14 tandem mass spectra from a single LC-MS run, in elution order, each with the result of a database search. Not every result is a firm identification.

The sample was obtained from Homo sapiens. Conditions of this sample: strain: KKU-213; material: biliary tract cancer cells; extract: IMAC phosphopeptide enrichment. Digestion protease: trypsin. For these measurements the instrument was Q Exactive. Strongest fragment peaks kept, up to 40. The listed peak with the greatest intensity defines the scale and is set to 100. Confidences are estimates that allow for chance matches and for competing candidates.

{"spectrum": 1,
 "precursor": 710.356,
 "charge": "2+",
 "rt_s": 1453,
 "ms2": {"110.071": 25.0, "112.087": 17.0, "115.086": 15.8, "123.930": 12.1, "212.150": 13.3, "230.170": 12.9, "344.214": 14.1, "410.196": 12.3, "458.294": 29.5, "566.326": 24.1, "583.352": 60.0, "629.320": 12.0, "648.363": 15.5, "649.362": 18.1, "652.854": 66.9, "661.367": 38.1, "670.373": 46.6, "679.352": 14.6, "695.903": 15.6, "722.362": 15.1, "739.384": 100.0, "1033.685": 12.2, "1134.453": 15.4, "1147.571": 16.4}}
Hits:
* [TMT6plex]-GGRT[Phospho]PPQQGGR	60%
* something else	40%
Precursor neutral mass: 1418.697 Da
Interpreted peaks:
112.087: imm. R-NH3
230.170: tag ion
344.214: b2+
583.352: b4-H3PO4+
661.367: precursor-H3PO4++
722.362: y7-NH3+
739.384: y7+

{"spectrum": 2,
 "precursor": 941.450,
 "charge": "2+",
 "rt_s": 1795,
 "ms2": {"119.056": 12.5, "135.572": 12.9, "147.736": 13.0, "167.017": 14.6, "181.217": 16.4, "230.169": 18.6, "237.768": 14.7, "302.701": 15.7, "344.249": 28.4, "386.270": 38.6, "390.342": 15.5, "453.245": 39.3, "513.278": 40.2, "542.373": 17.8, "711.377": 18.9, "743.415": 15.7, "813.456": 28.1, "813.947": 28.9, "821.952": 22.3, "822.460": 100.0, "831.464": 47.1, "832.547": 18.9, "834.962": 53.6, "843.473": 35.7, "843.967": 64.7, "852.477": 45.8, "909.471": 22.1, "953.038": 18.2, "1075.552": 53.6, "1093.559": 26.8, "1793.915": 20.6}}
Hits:
* [TMT6plex]-RRS[Phospho]PS[Phospho]PTPTPGPSR	75%
* [TMT6plex]-RRS[Phospho]PSPT[Phospho]PTPGPSR	10%
* something else	15%
Precursor neutral mass: 1880.885 Da
Interpreted peaks under the best match:
230.169: tag ion
386.270: b1+
513.278: y5+
542.373: b2+
711.377: y7+
909.471: y9+
1075.552: y11-H3PO4+

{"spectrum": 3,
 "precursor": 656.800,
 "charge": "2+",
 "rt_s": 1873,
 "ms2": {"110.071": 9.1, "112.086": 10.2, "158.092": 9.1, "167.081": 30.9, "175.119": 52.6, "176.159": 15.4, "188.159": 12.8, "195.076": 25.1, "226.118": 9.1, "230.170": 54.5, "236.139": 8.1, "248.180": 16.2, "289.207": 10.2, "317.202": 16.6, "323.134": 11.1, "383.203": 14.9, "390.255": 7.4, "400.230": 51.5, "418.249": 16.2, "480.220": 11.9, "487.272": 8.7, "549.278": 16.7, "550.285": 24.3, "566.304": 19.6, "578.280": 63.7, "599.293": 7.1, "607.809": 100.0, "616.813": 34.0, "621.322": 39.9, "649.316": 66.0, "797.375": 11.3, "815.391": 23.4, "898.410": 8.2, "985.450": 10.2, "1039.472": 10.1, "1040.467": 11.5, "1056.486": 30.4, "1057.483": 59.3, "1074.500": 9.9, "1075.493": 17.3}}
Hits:
* [TMT6plex]-STC[Carbamidomethyl]APS[Phospho]PQR	99%
Calculated mass: 1311.5845 Da
Backbone bonds with an ion: 6 of 8
Precursor neutral mass: 1311.585 Da
Interpreted peaks:
112.086: imm. R-NH3
158.092: y1-NH3+
175.119: y1+
226.118: int. PQ
230.170: tag ion
289.207: a1+
317.202: b1+
383.203: y3-NH3+
390.255: a2+
400.230: y3+
418.249: b2+
550.285: a3+
566.304: y5-H3PO4+
578.280: b3+
607.809: precursor-H3PO4++
621.322: a4+
649.316: b4+
797.375: y7-H3PO4+
815.391: b6-H3PO4+
898.410: y8-H3PO4+

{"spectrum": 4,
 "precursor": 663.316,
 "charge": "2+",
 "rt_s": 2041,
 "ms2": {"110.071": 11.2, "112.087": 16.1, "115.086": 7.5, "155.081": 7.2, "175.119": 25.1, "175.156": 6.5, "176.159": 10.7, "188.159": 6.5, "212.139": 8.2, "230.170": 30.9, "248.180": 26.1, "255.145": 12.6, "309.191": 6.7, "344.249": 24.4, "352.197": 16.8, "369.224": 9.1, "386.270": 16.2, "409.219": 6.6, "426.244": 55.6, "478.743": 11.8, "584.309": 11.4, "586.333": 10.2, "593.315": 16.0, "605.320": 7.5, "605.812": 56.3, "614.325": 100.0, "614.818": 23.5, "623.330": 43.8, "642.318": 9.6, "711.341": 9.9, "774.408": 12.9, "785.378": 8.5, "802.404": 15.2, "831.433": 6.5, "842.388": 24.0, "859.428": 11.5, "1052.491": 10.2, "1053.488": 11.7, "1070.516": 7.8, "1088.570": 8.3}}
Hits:
* [TMT6plex]-RMS[Phospho]SEGPPR	98%
Calculated mass: 1324.6162 Da
Backbone bonds with an ion: 5 of 8
Precursor neutral mass: 1324.617 Da
Interpreted peaks:
112.087: imm. R-NH3
155.081: int. GP
175.119: y1+
230.170: tag ion
255.145: y2-NH3+
352.197: y3-NH3+
369.224: y3+
386.270: b1+
409.219: y4-NH3+
426.244: y4+
478.743: b7-H3PO4++
586.333: b3-H3PO4+
614.325: precursor-H3PO4++
642.318: y6+
711.341: y7-H3PO4+
802.404: b5-H3PO4+
842.388: y8-H3PO4+
859.428: b6-H3PO4+

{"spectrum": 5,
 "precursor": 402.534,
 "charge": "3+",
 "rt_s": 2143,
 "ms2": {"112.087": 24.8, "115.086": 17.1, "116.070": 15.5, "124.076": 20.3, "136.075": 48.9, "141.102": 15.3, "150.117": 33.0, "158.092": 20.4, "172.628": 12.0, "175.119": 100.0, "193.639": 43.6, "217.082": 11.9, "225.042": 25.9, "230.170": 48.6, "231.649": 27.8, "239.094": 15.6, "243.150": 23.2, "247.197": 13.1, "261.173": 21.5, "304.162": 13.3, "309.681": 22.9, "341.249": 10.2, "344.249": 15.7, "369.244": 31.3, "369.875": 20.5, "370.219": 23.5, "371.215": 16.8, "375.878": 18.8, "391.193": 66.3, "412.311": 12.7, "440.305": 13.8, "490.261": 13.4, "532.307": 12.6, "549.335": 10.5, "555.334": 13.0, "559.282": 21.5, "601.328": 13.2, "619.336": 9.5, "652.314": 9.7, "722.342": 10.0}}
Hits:
* [TMT6plex]-RYS[Phospho]VSER	99%
Calculated mass: 1204.5804 Da
Backbone bonds with an ion: 6 of 6
Precursor neutral mass: 1204.580 Da
Interpreted peaks:
112.087: imm. R-NH3
136.075: imm. Y
158.092: y1-NH3+
175.119: y1+
193.639: b1++
217.082: int. SE
230.170: tag ion
304.162: y2+
309.681: b3-H3PO4++
369.875: precursor-H3PO4+++
391.193: y3+
490.261: y4+
532.307: b2-NH3+
549.335: b2+
559.282: y5-H3PO4+
722.342: y6-H3PO4+

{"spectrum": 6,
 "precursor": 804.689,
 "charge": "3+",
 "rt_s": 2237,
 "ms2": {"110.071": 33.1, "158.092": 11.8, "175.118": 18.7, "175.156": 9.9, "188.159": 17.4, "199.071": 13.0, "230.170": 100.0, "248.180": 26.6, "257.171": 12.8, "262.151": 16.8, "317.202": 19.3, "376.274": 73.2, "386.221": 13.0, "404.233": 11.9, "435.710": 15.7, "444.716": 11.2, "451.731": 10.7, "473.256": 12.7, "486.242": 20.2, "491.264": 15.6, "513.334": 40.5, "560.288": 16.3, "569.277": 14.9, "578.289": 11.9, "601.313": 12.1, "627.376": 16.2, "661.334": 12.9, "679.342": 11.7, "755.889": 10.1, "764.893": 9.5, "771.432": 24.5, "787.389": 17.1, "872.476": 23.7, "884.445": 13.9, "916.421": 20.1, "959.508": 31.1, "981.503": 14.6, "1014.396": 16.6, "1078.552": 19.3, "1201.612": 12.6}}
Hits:
* [TMT6plex]-SSSST[Phospho]GS[Phospho]EVGGQSTGSNHK[TMT6plex]	75%
* [TMT6plex]-SSSS[Phospho]TGS[Phospho]EVGGQSTGSNHK[TMT6plex]	20%
Precursor neutral mass: 2411.045 Da
Interpreted peaks under the best match:
110.071: imm. H
230.170: tag ion
257.171: y2++
317.202: b1+
376.274: y1+
386.221: y5++
404.233: b2+
473.256: b3-H2O+
491.264: b3+
513.334: y2+
560.288: b4-H2O+
601.313: y10++
627.376: y3+
661.334: b5-H3PO4+
771.432: y5+
872.476: y6+
959.508: y7+
1014.396: b8-H3PO4+
1201.612: y10+

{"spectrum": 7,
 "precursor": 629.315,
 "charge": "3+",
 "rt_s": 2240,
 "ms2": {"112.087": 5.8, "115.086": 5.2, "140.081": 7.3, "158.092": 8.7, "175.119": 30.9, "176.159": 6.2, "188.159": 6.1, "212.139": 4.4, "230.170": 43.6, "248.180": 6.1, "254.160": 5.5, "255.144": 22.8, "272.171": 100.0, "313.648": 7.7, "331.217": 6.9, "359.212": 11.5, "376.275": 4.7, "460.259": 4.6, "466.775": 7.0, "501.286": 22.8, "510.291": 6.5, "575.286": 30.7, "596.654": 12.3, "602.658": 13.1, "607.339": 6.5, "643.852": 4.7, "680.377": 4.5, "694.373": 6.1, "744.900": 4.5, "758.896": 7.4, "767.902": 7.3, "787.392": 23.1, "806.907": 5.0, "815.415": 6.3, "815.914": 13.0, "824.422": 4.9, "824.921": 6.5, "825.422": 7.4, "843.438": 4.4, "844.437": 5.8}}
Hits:
* [TMT6plex]-ETDK[TMT6plex]S[Phospho]PTSTEPR	98%
Calculated mass: 1884.9236 Da
Backbone bonds with an ion: 7 of 11
Precursor neutral mass: 1884.923 Da
Interpreted peaks:
112.087: imm. R-NH3
158.092: y1-NH3+
175.119: y1+
230.170: tag ion
254.160: y2-H2O+
255.144: y2-NH3+
272.171: y2+
331.217: a1+
359.212: b1+
460.259: b2+
466.775: b4++
501.286: b5-H3PO4++
575.286: b3+
596.654: precursor-H3PO4+++
607.339: y9-H3PO4++
643.852: b8-H3PO4++
694.373: b9-H3PO4++
758.896: b10-H3PO4++
787.392: y7+

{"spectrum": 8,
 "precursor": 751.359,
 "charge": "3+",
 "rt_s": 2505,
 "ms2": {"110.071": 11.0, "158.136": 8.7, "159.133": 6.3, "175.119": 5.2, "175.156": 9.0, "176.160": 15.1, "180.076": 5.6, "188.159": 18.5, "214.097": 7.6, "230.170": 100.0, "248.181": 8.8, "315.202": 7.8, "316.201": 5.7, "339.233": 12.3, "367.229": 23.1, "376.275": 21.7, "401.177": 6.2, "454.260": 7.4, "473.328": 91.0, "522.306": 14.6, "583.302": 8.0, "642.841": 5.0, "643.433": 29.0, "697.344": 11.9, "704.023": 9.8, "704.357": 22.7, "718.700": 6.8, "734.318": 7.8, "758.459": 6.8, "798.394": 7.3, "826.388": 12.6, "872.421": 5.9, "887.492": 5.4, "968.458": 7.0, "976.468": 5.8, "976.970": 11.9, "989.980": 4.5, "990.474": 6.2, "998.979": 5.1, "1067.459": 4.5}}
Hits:
* [TMT6plex]-HSENETS[Phospho]DREDGLPK[TMT6plex]	55%
* [TMT6plex]-HSENET[Phospho]SDREDGLPK[TMT6plex]	40%
Precursor neutral mass: 2251.055 Da
Interpreted peaks under the best match:
110.071: imm. H
230.170: tag ion
339.233: a1+
367.229: b1+
376.275: y1+
401.177: int. DRE
454.260: b2+
473.328: y2+
522.306: y7++
583.302: b3+
643.433: y4+
697.344: b4+
718.700: precursor-H3PO4+++
758.459: y5+
798.394: a5+
826.388: b5+

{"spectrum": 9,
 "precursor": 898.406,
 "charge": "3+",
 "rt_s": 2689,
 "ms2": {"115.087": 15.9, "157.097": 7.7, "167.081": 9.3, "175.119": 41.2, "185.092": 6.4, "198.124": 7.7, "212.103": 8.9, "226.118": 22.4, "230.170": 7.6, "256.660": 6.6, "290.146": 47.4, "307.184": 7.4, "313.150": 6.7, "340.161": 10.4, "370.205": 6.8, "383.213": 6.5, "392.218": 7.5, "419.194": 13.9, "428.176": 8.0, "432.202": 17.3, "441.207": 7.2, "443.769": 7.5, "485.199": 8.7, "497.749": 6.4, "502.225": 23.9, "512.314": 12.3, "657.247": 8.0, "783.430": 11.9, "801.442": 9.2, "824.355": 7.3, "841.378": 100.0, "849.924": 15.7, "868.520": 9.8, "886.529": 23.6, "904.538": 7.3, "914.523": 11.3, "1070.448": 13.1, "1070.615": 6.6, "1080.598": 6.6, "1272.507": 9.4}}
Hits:
* [TMT6plex]-RGS[Phospho]TTSIPSPQSDGGDPNQPDDR	85%
* something else	15%
Calculated mass: 2692.1929 Da
Backbone bonds with an ion: 6 of 22
Precursor neutral mass: 2692.196 Da
Interpreted peaks:
157.097: int. PS-CO
167.081: int. PS-H2O
175.119: y1+
185.092: int. PS
198.124: int. PQ-CO
212.103: int. PN
226.118: int. PQ
230.170: tag ion
256.660: b3-H3PO4++
290.146: y2+
307.184: b4-H3PO4++
313.150: int. SPQ
340.161: int. PNQ
428.176: int. PQSD
441.207: b6-H2O++
485.199: y4-NH3+
497.749: b7-H2O++
502.225: y4+
512.314: b3-H3PO4+
801.442: b6-H3PO4+
824.355: y7-NH3+
841.378: y7+
914.523: b7-H3PO4+
1070.448: y10+
1272.507: y12+

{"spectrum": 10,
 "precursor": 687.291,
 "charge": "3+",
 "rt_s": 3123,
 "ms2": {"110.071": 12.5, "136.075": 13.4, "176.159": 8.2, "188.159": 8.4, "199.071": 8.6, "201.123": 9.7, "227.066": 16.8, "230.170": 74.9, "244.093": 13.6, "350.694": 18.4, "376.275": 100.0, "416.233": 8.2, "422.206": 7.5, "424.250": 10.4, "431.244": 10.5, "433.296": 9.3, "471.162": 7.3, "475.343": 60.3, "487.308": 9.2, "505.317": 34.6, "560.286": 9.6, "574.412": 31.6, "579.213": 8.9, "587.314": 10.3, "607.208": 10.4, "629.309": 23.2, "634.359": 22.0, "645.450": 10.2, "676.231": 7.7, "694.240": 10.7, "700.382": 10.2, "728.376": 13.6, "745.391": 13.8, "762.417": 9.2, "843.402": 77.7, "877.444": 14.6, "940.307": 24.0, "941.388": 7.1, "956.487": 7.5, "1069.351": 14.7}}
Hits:
* [Acetyl]-SDQDHS[Phospho]MDEM[Oxidation]TAVVK[TMT6plex]	98%
Calculated mass: 2058.8478 Da
Backbone bonds with an ion: 4 of 14
Precursor neutral mass: 2058.851 Da
Interpreted peaks:
110.071: imm. H
227.066: b2-H2O+
230.170: tag ion
376.275: y1+
475.343: y2+
574.412: y3+
607.208: b5-H2O+
645.450: y4+
694.240: b6-H3PO4+
940.307: b8-H3PO4+
1069.351: b9-H3PO4+

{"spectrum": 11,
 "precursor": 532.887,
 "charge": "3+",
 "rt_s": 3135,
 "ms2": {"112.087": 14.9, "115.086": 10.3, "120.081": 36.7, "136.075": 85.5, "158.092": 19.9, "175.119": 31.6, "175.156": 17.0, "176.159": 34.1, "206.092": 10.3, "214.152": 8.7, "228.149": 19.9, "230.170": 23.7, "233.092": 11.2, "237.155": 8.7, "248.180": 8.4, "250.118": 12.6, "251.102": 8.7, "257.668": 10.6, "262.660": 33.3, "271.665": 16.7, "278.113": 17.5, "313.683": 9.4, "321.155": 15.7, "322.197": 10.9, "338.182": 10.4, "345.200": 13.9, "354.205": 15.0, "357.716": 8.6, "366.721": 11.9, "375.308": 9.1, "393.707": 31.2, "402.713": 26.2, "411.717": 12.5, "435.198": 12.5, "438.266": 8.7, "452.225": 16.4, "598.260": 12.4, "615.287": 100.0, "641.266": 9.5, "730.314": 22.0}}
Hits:
* [TMT6plex]-S[Phospho]RS[Phospho]FDYNYR	98%
Calculated mass: 1595.6374 Da
Backbone bonds with an ion: 5 of 8
Precursor neutral mass: 1595.639 Da
Interpreted peaks:
112.087: imm. R-NH3
120.081: imm. F
136.075: imm. Y
158.092: y1-NH3+
175.119: y1+
228.149: b2-H3PO4++
230.170: tag ion
250.118: int. YN-CO
278.113: int. YN
321.155: y2-NH3+
338.182: y2+
435.198: y3-NH3+
452.225: y3+
598.260: y4-NH3+
615.287: y4+
730.314: y5+

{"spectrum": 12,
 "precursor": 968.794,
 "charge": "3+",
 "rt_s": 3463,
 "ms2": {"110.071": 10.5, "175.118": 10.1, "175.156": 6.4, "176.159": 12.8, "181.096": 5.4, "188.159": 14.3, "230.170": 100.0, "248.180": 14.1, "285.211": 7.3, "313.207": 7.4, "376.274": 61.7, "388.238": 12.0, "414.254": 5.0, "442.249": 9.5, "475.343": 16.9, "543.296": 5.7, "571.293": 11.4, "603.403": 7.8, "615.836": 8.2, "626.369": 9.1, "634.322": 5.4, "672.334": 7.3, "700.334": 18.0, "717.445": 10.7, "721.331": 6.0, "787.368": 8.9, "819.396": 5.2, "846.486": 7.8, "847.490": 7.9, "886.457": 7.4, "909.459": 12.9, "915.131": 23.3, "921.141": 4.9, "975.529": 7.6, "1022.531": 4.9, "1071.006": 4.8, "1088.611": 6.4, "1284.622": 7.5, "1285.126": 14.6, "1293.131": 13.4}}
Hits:
* [TMT6plex]-M[Oxidation]EEES[Phospho]QSQGRDLTLEENQVK[TMT6plex]	50%
* [TMT6plex]-M[Oxidation]EEESQS[Phospho]QGRDLTLEENQVK[TMT6plex]	20%
* [TMT6plex]-M[Oxidation]EEESQSQGRDLT[Phospho]LEENQVK[TMT6plex]	20%
Precursor neutral mass: 2903.360 Da
Interpreted peaks under the best match:
230.170: tag ion
376.274: y1+
442.249: b2-CH4SO+
475.343: y2+
571.293: b3-CH4SO+
603.403: y3+
700.334: b4-CH4SO+
717.445: y4+
846.486: y5+
847.490: y5+ M+1
975.529: y6+
1088.611: y7+

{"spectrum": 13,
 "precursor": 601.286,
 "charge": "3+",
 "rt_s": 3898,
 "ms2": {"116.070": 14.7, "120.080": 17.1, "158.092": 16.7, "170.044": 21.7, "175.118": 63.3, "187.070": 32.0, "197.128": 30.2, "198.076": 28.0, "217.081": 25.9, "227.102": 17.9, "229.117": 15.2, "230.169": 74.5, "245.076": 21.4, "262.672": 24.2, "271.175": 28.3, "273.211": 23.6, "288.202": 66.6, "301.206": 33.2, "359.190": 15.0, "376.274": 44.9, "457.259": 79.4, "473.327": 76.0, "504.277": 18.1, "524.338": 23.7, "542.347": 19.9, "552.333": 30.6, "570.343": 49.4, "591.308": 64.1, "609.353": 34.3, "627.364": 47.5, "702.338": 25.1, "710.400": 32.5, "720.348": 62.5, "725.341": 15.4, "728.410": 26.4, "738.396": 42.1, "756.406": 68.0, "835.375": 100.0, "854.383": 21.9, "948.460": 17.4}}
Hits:
* [TMT6plex]-ASS[Phospho]LGEIDESSELR	65%
* [TMT6plex]-AS[Phospho]SLGEIDESSELR	35%
Precursor neutral mass: 1800.836 Da
Interpreted peaks under the best match:
158.092: y1-NH3+
175.118: y1+
187.070: int. GE
217.081: int. ES
229.117: int. ID
230.169: tag ion
245.076: int. DE
271.175: y2-NH3+
273.211: a1+
288.202: y2+
301.206: b1+
457.259: b3-H3PO4+
504.277: y4+
570.343: b4-H3PO4+
591.308: y5+
627.364: b5-H3PO4+
702.338: y6-H2O+
720.348: y6+
725.341: b5+
756.406: b6-H3PO4+
835.375: y7+
854.383: b6+
948.460: y8+

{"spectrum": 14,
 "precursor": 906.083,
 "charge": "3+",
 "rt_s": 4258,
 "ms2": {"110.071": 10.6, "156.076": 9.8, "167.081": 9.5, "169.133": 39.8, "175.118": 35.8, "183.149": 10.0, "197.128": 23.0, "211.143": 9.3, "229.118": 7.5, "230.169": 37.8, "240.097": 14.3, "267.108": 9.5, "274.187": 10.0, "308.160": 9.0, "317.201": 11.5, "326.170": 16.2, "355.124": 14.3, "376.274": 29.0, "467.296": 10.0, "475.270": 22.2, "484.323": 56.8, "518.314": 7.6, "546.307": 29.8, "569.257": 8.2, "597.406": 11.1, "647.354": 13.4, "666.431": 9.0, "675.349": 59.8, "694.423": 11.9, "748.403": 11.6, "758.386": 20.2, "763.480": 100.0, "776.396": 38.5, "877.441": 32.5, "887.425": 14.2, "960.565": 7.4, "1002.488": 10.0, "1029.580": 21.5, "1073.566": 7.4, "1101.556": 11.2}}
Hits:
* [TMT6plex]-SGTAETEPVEQDS[Phospho]SQPS[Phospho]LPLVR	65%
* [TMT6plex]-SGTAETEPVEQDSS[Phospho]QPS[Phospho]LPLVR	35%
Precursor neutral mass: 2715.227 Da
Interpreted peaks under the best match:
169.133: int. PV-CO
175.118: y1+
183.149: int. LP-CO
197.128: int. PV
211.143: int. LP
229.118: int. VE
230.169: tag ion
274.187: y2+
308.160: int. EPV-H2O
317.201: b1+
326.170: int. EPV
467.296: y4-NH3+
475.270: b3+
484.323: y4+
518.314: a4+
546.307: b4+
569.257: int. PVEQD
597.406: y5+
647.354: a5+
666.431: y6-H3PO4+
675.349: b5+
748.403: a6+
758.386: b6-H2O+
763.480: y7-H3PO4+
776.396: b6+
887.425: b7-H2O+
1002.488: b8+
1073.566: a9+
1101.556: b9+